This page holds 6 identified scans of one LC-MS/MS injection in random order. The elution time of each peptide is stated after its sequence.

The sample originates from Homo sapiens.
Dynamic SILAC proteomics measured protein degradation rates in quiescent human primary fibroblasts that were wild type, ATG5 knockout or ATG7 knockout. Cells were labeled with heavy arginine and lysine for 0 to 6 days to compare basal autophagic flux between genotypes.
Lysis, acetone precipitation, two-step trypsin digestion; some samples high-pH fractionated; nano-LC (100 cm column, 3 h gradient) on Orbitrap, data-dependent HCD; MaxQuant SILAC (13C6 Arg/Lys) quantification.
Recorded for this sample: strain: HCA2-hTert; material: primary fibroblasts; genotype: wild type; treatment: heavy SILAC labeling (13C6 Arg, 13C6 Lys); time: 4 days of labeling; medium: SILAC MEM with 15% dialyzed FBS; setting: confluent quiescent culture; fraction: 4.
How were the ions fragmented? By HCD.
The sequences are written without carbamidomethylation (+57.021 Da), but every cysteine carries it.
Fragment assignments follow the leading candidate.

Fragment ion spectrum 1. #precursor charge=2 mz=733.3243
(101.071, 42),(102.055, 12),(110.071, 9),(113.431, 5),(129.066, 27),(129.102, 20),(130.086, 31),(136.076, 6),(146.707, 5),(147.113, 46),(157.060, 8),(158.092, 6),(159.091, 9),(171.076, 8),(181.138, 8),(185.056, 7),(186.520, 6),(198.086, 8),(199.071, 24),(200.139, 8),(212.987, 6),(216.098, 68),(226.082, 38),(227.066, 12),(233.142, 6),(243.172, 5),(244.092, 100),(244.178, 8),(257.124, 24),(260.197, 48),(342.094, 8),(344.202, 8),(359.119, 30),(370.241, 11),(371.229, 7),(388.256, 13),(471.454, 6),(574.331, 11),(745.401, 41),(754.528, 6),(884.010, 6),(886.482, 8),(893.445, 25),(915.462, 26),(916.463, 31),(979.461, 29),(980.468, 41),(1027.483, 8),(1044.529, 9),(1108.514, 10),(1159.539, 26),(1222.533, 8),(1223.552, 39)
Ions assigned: 147.11 is y1 +K, 260.20 is y2 +I, 388.26 is y3 +Q, 574.33 is y4 +W, 745.40 is y6 +GN, 979.46 is y8 +SM(ox), 1222.53 is y10 +DQ, 244.09 is b2 +NE, 359.12 is b3 +D, 129.10 is y1-18, 130.09 is y1-17, 243.17 is y2-17, 370.24 is y3-18, 371.23 is y3-17, 915.46 is y8-64, 226.08 is b2-18, 227.07 is b2-17, 342.09 is b3-17, 216.10 is a2, 101.07 is Imm-Q, 102.06 is Imm-E, 159.09 is Imm-W
First choice: NEDQSM(ox)GNWQIK
Confidence: secure, 99%
RT: 40.9 min

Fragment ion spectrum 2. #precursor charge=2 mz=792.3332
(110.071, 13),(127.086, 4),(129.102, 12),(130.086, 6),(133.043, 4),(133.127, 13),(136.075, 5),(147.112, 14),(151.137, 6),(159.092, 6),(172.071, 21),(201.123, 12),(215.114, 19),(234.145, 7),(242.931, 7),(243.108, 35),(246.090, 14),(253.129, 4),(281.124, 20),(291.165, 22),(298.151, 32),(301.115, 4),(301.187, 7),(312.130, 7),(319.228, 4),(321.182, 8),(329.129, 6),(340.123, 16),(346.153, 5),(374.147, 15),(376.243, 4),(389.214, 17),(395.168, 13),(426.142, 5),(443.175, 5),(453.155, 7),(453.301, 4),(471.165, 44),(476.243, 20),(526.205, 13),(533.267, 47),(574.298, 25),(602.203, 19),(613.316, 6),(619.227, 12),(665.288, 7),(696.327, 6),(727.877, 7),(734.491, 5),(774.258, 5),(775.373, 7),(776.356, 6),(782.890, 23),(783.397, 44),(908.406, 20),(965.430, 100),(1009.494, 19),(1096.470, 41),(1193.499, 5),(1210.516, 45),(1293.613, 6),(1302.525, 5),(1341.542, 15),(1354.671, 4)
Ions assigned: 147.11 is y1 +K, 389.21 is y4 +GGQ, 476.24 is y5 +S, 533.27 is y6 +G, 696.33 is y7 +Y, 908.41 is y9 +DP, 965.43 is y10 +G, 1096.47 is y11 +M, 1210.52 is y12 +N, 1341.54 is y13 +M, 172.07 is b3 +GGG, 243.11 is b4 +A, 374.15 is b5 +M, 619.23 is b7 +NM, 129.10 is y1-18, 130.09 is y1-17, 775.37 is y8-18, 776.36 is y8-17, 1193.50 is y12-17, 471.17 is b6-17, 602.20 is b7-17, 774.26 is b9-17, 215.11 is a4, 346.15 is a5, 246.09 is internal MN, 136.08 is Imm-Y
First choice: GGGAMNMGDPYGSGGQK
Confidence: secure, 99%
RT: 39.8 min

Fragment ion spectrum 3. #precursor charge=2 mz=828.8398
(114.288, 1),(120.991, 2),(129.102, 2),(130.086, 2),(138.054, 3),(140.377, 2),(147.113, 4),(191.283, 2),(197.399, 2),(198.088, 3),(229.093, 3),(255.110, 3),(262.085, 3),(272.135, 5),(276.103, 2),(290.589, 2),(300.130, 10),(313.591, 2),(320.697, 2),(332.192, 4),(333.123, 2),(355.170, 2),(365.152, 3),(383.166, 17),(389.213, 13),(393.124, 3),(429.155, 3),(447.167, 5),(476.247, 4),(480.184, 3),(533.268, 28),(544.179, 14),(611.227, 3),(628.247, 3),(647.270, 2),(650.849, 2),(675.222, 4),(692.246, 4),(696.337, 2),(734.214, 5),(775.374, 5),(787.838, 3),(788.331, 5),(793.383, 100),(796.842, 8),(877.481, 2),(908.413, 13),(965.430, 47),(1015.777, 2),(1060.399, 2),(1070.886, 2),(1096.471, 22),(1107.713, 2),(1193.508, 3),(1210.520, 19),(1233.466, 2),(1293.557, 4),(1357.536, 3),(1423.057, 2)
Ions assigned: 147.11 is y1 +K, 332.19 is y3 +GQ, 389.21 is y4 +G, 476.25 is y5 +S, 533.27 is y6 +G, 696.34 is y7 +Y, 793.38 is y8 +P, 908.41 is y9 +D, 965.43 is y10 +G, 1096.47 is y11 +M, 1210.52 is y12 +N, 1357.54 is y13 +M(ox), 229.09 is b4, 300.13 is b5 +A, 447.17 is b6 +M(ox), 692.25 is b8 +NM, 129.10 is y1-18, 130.09 is y1-17, 775.37 is y8-18, 1293.56 is y13-64, 383.17 is b6-64, 429.16 is b6-18, 544.18 is b7-17, 628.25 is b8-64, 675.22 is b8-17, 272.14 is a5, 796.84 is precursor-64^2, 262.09 is internal M(ox)N, 276.10 is internal GAM(ox), 333.12 is internal AM(ox)N, 393.12 is internal M(ox)NM
First choice: GGGGAM(ox)NMGDPYGSGGQK
Confidence: secure, 99%
RT: 33.7 min

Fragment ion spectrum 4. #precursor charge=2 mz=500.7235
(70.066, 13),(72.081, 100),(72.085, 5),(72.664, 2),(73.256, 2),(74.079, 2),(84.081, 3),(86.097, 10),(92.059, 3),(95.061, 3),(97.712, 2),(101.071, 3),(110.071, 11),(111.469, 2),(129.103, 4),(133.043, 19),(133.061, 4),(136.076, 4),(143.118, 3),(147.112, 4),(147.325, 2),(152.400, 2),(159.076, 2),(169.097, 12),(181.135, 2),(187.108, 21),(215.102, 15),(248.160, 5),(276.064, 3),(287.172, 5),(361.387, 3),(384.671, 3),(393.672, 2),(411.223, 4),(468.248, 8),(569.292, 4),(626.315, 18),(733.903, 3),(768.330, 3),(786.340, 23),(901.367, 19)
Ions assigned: 147.11 is y1 +K, 248.16 is y2 +T, 411.22 is y3 +Y, 468.25 is y4 +G, 569.29 is y5 +T, 626.32 is y6 +G, 786.34 is y7 +C, 393.67 is y7^2, 901.37 is y8 +D, 215.10 is b2 +VD, 129.10 is y1-18, 768.33 is y7-18, 384.67 is y7-18^2, 187.11 is a2, 159.08 is internal GT, 276.06 is internal DC, 72.08 is Imm-V, 84.08 is Imm-K-17, 133.04 is Imm-C(cam), 136.08 is Imm-Y
First choice: VDCGTGYTK
Confidence: secure, 99%
RT: 26.2 min

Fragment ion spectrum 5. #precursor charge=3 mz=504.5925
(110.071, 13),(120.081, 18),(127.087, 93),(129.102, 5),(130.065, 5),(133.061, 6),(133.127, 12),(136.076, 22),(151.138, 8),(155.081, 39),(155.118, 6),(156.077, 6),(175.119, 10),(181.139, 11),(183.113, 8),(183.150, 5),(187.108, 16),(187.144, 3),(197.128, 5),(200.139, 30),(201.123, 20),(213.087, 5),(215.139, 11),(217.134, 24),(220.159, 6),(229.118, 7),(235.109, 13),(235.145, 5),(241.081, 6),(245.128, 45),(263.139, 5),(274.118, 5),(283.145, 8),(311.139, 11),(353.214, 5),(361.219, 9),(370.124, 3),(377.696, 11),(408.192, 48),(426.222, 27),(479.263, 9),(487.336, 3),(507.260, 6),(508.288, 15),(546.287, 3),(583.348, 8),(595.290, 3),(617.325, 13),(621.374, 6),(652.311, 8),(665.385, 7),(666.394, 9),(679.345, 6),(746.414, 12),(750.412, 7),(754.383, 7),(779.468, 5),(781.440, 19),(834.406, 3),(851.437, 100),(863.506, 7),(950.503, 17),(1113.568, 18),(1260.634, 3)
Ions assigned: 175.12 is y1 +R, 546.29 is y4 +EIE, 617.33 is y5 +A, 754.38 is y6 +H, 377.70 is y6^2, 851.44 is y7 +P, 426.22 is y7^2, 950.50 is y8 +V, 1113.57 is y9 +Y, 1260.63 is y10 +F, 679.35 is y11^2 +P, 155.08 is b2 +GP, 834.41 is y7-17, 127.09 is a2, 197.13 is internal VP, 217.13 is internal PF-28, 235.15 is internal YV-28, 245.13 is internal PF, 263.14 is internal YV, 283.15 is internal FY-28, 311.14 is internal FY, 408.19 is internal PFY, 507.26 is internal PFYV, 110.07 is Imm-H, 120.08 is Imm-F, 136.08 is Imm-Y
First choice: GPPFYVPHAEIER
Confidence: secure, 99%
RT: 50.3 min

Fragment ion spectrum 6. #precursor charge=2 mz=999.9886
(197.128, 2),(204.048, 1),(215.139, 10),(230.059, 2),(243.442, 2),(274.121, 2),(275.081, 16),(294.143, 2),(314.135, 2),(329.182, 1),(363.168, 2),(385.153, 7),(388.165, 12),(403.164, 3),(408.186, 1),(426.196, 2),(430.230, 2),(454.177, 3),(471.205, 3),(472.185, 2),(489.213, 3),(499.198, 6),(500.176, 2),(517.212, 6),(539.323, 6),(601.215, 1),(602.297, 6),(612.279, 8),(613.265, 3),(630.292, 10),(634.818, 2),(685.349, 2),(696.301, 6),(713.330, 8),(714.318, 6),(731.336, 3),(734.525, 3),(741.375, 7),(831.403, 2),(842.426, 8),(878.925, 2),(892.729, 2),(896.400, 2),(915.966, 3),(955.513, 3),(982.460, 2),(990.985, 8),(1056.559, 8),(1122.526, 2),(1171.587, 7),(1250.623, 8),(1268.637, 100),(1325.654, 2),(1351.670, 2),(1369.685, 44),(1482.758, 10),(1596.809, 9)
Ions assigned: 539.32 is y4, 741.38 is y6 +SD, 842.43 is y7 +T, 955.51 is y8 +L, 1056.56 is y9 +T, 1171.59 is y10 +D, 1268.64 is y11 +P, 634.82 is y11^2, 1369.69 is y12 +T, 685.35 is y12^2, 1482.76 is y13 +L, 1596.81 is y14 +N, 878.93 is y15^2 +C, 403.16 is b3 +EIC, 517.21 is b4 +N, 630.29 is b5 +L, 731.34 is b6 +T, 1250.62 is y11-18, 1351.67 is y12-18, 385.15 is b3-18, 499.20 is b4-18, 500.18 is b4-17, 612.28 is b5-18, 613.27 is b5-17, 713.33 is b6-18, 714.32 is b6-17, 215.14 is a2, 489.21 is a4, 602.30 is a5, 990.99 is precursor-18^2, 274.12 is internal IC, 275.08 is internal CN, 314.14 is internal TPD, 329.18 is internal NLT, 388.17 is internal ICN
First choice: EICNLTPDTLTSDTYKK
Confidence: secure, 99%
RT: 48.0 min